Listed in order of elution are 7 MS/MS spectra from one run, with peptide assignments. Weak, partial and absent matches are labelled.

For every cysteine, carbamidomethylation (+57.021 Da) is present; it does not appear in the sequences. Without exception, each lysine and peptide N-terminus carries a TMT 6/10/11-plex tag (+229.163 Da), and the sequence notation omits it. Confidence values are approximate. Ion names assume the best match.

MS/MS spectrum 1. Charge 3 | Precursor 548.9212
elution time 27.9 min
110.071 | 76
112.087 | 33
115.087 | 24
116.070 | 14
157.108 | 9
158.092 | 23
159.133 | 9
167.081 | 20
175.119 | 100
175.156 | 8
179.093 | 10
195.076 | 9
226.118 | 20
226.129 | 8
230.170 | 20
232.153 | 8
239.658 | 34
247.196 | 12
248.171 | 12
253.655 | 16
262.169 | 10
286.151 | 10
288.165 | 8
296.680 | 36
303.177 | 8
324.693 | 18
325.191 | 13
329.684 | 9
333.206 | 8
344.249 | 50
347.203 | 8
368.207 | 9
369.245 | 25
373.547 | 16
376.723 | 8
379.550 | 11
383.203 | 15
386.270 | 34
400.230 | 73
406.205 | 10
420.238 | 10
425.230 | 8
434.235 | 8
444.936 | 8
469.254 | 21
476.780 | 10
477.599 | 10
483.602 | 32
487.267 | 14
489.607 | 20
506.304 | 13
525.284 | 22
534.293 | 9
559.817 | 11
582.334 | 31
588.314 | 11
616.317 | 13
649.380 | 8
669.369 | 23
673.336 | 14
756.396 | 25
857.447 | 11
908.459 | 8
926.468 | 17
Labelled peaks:
175.119 → y1 +R
303.177 → y2 +Q
400.230 → y3 +P
386.270 → b1 +R
262.169 → b2^2 +H
157.108 → y1-H2O
158.092 → y1-NH3
286.151 → y2-NH3
383.203 → y3-NH3
469.254 → y4-H3PO4
582.334 → y5-H3PO4
669.369 → y6-H3PO4
756.396 → y7-H3PO4
857.447 → y8-H3PO4
506.304 → b2-NH3
253.655 → b2-NH3^2
296.680 → b3-H3PO4^2
347.203 → b4-H3PO4^2
434.235 → b6-H3PO4^2
226.118 → PQ internal
110.071 → H immonium
112.087 → R-NH3 immonium
230.170 → cleaved tag
Candidate: RHS[Phospho]TSSLS[Phospho]PQR (prob. 99%)

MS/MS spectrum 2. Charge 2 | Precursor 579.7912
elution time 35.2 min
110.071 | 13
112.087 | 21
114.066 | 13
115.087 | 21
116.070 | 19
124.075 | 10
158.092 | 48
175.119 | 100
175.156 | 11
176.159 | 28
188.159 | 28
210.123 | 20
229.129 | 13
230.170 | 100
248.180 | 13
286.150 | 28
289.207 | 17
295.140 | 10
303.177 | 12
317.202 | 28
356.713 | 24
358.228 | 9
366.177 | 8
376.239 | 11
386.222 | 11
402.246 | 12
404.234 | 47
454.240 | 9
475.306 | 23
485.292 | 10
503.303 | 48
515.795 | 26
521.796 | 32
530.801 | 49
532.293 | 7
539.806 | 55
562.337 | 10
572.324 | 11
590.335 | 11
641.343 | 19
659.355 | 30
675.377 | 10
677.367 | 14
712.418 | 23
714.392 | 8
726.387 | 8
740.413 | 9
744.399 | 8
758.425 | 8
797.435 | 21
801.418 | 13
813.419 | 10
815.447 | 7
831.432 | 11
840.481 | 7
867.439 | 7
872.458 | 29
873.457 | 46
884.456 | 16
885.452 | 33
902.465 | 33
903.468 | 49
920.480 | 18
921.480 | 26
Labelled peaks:
175.119 → y1 +R
303.177 → y3 +GA
402.246 → y4 +V
317.202 → b1 +S
404.234 → b2 +S
503.303 → b3 +V
590.335 → b4 +S
158.092 → y1-NH3
229.129 → y2-NH3
286.150 → y3-NH3
744.399 → y8-H3PO4
386.222 → b2-H2O
485.292 → b3-H2O
572.324 → b4-H2O
659.355 → b5-H3PO4
758.425 → b6-H3PO4
815.447 → b7-H3PO4
289.207 → a1
376.239 → a2
475.306 → a3
562.337 → a4
530.801 → parent-H3PO4^2
112.087 → R-NH3 immonium
230.170 → cleaved tag
Candidate: SSVSS[Phospho]VGAR (prob. 95%)

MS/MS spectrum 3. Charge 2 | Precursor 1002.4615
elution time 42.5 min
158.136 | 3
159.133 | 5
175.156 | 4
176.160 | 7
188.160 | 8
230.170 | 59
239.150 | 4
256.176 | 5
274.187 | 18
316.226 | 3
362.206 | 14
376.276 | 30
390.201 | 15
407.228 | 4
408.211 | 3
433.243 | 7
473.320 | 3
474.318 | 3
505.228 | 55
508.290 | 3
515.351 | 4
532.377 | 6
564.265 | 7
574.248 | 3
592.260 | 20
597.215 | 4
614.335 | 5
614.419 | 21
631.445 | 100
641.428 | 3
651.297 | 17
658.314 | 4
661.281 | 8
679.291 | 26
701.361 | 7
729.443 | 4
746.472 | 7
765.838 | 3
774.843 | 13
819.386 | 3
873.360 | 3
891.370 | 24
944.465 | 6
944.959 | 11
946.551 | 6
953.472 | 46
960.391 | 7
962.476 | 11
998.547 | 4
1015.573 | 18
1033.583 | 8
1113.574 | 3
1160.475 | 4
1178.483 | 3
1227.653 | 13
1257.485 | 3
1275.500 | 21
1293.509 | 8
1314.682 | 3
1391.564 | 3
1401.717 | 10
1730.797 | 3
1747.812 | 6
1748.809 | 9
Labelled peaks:
376.276 → y1 +K
532.377 → y2 +R
631.445 → y3 +V
746.472 → y4 +D
946.551 → y6 +AE
390.201 → b1 +C
505.228 → b2 +D
592.260 → b3 +S
679.291 → b4 +S
891.370 → b6 +PD
515.351 → y2-NH3
614.419 → y3-NH3
729.443 → y4-NH3
1015.573 → y7-H3PO4
508.290 → y7-H3PO4^2
1227.653 → y9-H3PO4
614.335 → y9-H3PO4^2
1314.682 → y10-H3PO4
1401.717 → y11-H3PO4
701.361 → y11-H3PO4^2
574.248 → b3-H2O
661.281 → b4-H2O
873.360 → b6-H2O
960.391 → b7-H3PO4
1160.475 → b9-H3PO4
1275.500 → b10-H3PO4
765.838 → b12-H3PO4^2
362.206 → a1
564.265 → a3
651.297 → a4
953.472 → parent-H3PO4^2
256.176 → VR internal
230.170 → cleaved tag
Candidate: CDSSPDS[Phospho]AEDVRK (prob. 99%)

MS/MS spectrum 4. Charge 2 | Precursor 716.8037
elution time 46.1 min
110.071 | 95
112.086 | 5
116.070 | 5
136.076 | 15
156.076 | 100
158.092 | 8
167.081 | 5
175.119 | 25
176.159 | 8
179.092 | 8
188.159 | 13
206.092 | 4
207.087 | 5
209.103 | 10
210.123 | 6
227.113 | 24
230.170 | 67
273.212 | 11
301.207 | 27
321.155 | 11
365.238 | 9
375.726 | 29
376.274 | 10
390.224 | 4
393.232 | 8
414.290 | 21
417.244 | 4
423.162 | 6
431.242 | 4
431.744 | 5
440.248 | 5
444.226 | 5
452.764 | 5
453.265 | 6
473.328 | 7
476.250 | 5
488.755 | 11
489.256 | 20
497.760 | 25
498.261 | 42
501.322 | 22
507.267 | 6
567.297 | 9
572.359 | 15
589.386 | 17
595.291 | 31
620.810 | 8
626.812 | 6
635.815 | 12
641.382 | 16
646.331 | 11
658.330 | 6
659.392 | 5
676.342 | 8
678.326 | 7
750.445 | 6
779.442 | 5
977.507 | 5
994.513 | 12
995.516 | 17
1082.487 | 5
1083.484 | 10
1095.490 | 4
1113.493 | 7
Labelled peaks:
175.119 → y1 +R
393.232 → b1 +Y
595.291 → b3 +SD
158.092 → y1-NH3
321.155 → y2-NH3
678.326 → b4-CH4SO
365.238 → a1
567.297 → a3
112.086 → R-NH3 immonium
136.076 → Y immonium
230.170 → cleaved tag
Candidate: YSDM[Oxidation]S[Phospho]SVYR (prob. 50%); alternatively YSDM[Oxidation]SS[Phospho]VYR (prob. 35%)
The doubt is over which residue is modified.

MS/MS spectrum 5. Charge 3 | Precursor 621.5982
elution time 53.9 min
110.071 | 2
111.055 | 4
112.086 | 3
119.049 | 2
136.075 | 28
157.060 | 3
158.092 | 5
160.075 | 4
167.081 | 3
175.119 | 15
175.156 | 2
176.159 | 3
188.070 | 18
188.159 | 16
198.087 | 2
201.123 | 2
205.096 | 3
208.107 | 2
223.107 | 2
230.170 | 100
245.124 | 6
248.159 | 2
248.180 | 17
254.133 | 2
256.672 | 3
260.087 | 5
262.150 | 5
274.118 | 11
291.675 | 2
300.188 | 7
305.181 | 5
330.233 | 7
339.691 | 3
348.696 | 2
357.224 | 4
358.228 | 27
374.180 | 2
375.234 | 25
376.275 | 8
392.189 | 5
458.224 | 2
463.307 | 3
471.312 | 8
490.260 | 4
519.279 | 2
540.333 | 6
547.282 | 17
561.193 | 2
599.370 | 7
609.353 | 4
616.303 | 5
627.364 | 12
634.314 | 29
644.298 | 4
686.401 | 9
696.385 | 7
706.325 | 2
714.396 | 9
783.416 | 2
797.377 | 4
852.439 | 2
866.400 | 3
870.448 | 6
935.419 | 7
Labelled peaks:
175.119 → y1 +R
262.150 → y2 +S
375.234 → y3 +I
490.260 → y4 +D
547.282 → y5 +G
634.314 → y6 +S
797.377 → y7 +Y
358.228 → b1 +Q
471.312 → b2 +L
158.092 → y1-NH3
245.124 → y2-NH3
357.224 → y3-H2O
616.303 → y6-H2O
866.400 → y8-H3PO4
540.333 → b3-H3PO4
627.364 → b4-H3PO4
714.396 → b5-H3PO4
330.233 → a1
201.123 → IS internal
260.087 → SGD internal
112.086 → R-NH3 immonium
136.075 → Y immonium
230.170 → cleaved tag
Candidate: QLS[Phospho]SSSS[Phospho]YSGDISR (prob. 45%); alternatively QLS[Phospho]SSS[Phospho]SYSGDISR (prob. 20%); alternatively QLSS[Phospho]SSS[Phospho]YSGDISR (prob. 10%); alternatively QLSSS[Phospho]SS[Phospho]YSGDISR (prob. 5%)
The doubt is over which residue is modified.

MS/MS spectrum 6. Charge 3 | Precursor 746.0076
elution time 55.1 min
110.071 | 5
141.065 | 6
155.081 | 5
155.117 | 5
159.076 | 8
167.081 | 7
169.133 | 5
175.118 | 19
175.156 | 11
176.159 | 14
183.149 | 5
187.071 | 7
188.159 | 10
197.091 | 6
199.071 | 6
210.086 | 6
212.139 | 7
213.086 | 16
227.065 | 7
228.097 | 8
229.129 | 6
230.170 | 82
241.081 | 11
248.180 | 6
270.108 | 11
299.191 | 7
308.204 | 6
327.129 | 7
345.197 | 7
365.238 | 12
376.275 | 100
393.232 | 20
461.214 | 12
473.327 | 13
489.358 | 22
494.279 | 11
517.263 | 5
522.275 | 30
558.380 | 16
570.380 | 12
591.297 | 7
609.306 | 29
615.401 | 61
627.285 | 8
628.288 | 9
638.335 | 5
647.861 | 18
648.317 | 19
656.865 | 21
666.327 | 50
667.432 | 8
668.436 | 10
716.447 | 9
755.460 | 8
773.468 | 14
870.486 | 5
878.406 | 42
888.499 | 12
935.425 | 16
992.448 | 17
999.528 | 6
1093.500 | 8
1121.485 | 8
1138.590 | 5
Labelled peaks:
376.275 → y1 +K
489.358 → y2 +L
393.232 → b1 +Y
522.275 → b2 +E
609.306 → b3 +S
666.327 → b4 +G
878.406 → b6 +PD
935.425 → b7 +G
992.448 → b8 +G
1121.485 → b9 +E
558.380 → y3-H3PO4
615.401 → y4-H3PO4
308.204 → y4-H3PO4^2
716.447 → y5-H3PO4
773.468 → y6-H3PO4
888.499 → y7-H3PO4
591.297 → b3-H2O
648.317 → b4-H2O
365.238 → a1
494.279 → a2
638.335 → a4
1093.500 → a9
141.065 → GT-H2O internal
155.081 → GP internal
159.076 → GT internal
187.071 → GE internal
213.086 → PD internal
270.108 → GPD internal
327.129 → GPDG internal
230.170 → cleaved tag
Candidate: YESGPDGGEEDGTGS[Phospho]LK (prob. 99%)

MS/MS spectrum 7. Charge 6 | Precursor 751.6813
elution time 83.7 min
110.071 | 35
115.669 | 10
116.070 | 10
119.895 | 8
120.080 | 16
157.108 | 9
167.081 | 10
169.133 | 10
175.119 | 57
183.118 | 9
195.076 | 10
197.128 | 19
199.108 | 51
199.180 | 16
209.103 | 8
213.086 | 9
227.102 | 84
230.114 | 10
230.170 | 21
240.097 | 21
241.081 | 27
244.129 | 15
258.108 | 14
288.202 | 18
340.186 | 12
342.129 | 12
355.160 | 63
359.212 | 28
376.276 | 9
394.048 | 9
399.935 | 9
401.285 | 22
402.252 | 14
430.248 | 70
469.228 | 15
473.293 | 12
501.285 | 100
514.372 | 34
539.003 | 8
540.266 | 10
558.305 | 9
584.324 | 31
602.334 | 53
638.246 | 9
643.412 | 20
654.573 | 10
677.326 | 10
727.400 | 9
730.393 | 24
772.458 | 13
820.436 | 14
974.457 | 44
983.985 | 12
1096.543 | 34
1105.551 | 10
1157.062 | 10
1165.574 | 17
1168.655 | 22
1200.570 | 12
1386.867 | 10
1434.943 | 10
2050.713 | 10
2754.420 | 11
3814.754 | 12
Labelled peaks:
175.119 → y1 +R
288.202 → y2 +L
401.285 → y3 +L
514.372 → y4 +I
643.412 → y5 +E
772.458 → y6 +E
1168.655 → y10
727.400 → y12^2 +ER
820.436 → y14^2 +GE
359.212 → b1 +E
430.248 → b2 +A
501.285 → b3 +A
602.334 → b4 +T
730.393 → b5 +Q
974.457 → b7 +ED
157.108 → y1-H2O
983.985 → y17-H3PO4^2
584.324 → b4-H2O
402.252 → a2
473.293 → a3
169.133 → PV-CO internal
197.128 → PV internal
199.108 → PE-CO internal
209.103 → AH internal
213.086 → DP internal
227.102 → PE internal
230.114 → TQ internal
240.097 → QE-H2O internal
244.129 → AAT internal
258.108 → QE internal
340.186 → LPE internal
342.129 → EDP internal
355.160 → PEQ internal
469.228 → PELE internal
540.266 → PELEA internal
677.326 → PELEAH internal
110.071 → H immonium
230.170 → cleaved tag
Candidate: EAATQEDPEQLPELEAHGVS[Phospho]ES[Phospho]EGEERPVAEEEILLR (prob. 90%)

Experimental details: Derived from Homo sapiens. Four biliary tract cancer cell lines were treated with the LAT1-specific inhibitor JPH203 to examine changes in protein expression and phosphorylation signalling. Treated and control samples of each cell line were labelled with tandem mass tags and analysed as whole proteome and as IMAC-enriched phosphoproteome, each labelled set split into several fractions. The protease used was trypsin. Instrument | Q Exactive.